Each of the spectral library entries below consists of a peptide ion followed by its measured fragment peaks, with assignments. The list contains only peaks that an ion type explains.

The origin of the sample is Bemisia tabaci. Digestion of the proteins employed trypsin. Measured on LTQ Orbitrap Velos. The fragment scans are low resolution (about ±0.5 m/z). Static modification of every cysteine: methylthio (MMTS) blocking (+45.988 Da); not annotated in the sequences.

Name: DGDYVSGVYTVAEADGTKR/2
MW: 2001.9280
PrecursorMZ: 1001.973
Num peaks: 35
461.42 26 y4
550.22 6 b5
576.28 7 y5
647.38 17 y6
648.42 5 y6 M+1
676.21 7 b7-H2O
694.29 6 b7
727.51 20 y14++
775.33 8 b8-H2O
776.53 26 y7
777.39 11 y7 M+1
793.34 13 b8
847.40 58 y8
848.40 16 y8 M+1
858.58 50 y16++
916.08 8 y17++
944.51 70 y18++
946.41 23 y9
947.41 6 y9 M+1
956.29 7 b9
992.74 7 prec-H2O++
1039.38 5 b10-H2O
1047.42 36 y10
1048.40 15 y10 M+1
1138.40 9 b11-H2O
1156.30 5 b11
1192.44 6 y11-H2O
1210.45 100 y11
1211.45 40 y11 M+1
1309.48 10 y12
1366.51 31 y13
1367.55 14 y13 M+1
1453.56 49 y14
1454.55 28 y14 M+1
1552.52 5 y15
Reliability: 99%

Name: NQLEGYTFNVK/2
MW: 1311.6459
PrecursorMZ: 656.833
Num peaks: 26
226.18 11 b2-NH3
243.15 25 b2
356.52 30 b3
468.36 6 b4-NH3
485.30 28 b4
507.33 15 y4
542.27 5 b5
599.96 7 y10++
608.32 32 y5
609.44 5 y5 M+1
647.63 33 prec-H2O++
688.34 7 b6-NH3
705.31 11 b6
771.40 17 y6
772.38 4 y6 M+1
789.26 4 b7-NH3
806.37 6 b7
828.39 100 y7
829.40 18 y7 M+1
939.34 5 y8-H2O
957.38 78 y8
958.34 19 y8 M+1
1052.44 4 y9-H2O
1070.39 96 y9
1071.40 28 y9 M+1
1166.48 8 b10
Reliability: 99%

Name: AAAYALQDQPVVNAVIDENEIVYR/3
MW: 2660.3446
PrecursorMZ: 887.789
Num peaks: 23
550.31 14 y4
561.30 11 b6
707.00 100 b14++
756.29 37 b15++
793.45 13 y6
804.32 12 b8
813.29 31 b16++
865.49 25 y15++
870.49 11 b17++
932.34 36 b9
1019.34 11 y8-H2O
1037.31 48 y8
1038.47 18 y8 M+1
1051.05 17 y18++
1056.61 37 b20++
1113.10 54 b21++
1128.46 9 b11
1133.51 10 y9-NH3
1150.42 55 y9
1151.38 14 y9 M+1
1162.68 77 b22++
1227.45 18 b12
1244.20 41 b23++
Reliability: 99%

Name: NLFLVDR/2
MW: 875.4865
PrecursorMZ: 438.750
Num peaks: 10
200.15 22 a2
228.18 21 b2
389.40 13 y3
429.67 13 prec-H2O++
488.25 9 b4
502.27 32 y4
503.35 3 y4 M+1
587.26 3 b5
649.35 100 y5
650.35 14 y5 M+1
Reliability: 99%